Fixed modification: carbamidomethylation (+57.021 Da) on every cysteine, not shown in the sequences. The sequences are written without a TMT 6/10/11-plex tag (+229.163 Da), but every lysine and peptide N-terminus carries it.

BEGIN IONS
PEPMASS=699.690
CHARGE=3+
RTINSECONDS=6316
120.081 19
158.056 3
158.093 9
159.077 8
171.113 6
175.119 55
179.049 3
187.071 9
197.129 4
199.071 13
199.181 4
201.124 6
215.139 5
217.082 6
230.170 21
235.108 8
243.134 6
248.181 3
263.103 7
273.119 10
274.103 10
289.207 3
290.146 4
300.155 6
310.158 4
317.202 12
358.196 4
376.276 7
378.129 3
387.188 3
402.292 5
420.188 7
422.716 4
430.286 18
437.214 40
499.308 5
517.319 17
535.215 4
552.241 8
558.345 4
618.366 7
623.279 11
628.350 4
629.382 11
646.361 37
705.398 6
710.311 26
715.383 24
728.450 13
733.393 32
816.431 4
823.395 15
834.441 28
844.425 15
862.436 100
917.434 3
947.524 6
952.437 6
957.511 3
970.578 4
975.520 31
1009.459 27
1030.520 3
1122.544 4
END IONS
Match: SLSESELIGELSADFDR (confidence 0.99)
Modified residues: only the fixed ones
Calculated monoisotopic mass: 2096.0476 Da
Bond coverage: 16 of 16
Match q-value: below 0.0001
Protein: Calpastatin (Cast, P51125)
Location: 442-458
Neutral mass: 2096.048 Da
Residues whose order the peaks leave open: none
Annotated peaks:
imm. F	120.081
y1-NH3	158.093
int. SA	159.077
int. IG	171.113
y1	175.119
int. GE	187.071
int. SE-H2O	199.071
int. LS	201.124
int. EL-CO	215.139
int. SE	217.082
tag ion	230.170
int. DF-CO	235.108
int. EL	243.134
int. DF	263.103
y2-NH3	273.119
int. SAD	274.103
a1	289.207
y2	290.146
int. IGE	300.155
b1	317.202
int. DFD	378.129
int. GELS	387.188
a2	402.292
y3-NH3	420.188
b2	430.286
y3	437.214
b3-H2O	499.308
b3	517.319
y4-NH3	535.215
y4	552.241
a4	618.366
y5	623.279
b4-H2O	628.350
b4	646.361
a5	705.398
y6	710.311
b5-H2O	715.383
b5	733.393
y7	823.395
a6	834.441
b6-H2O	844.425
b6	862.436
a7	947.524
y8	952.437
b7-H2O	957.511
b7	975.520
y9	1009.459
y10	1122.544

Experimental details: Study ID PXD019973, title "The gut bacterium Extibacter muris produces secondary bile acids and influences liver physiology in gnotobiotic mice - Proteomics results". Source organism: Mus musculus. Recorded for this sample: material: liver. Proteolysis was carried out with trypsin. The mass spectrometer used for acquisition was Q Exactive HF.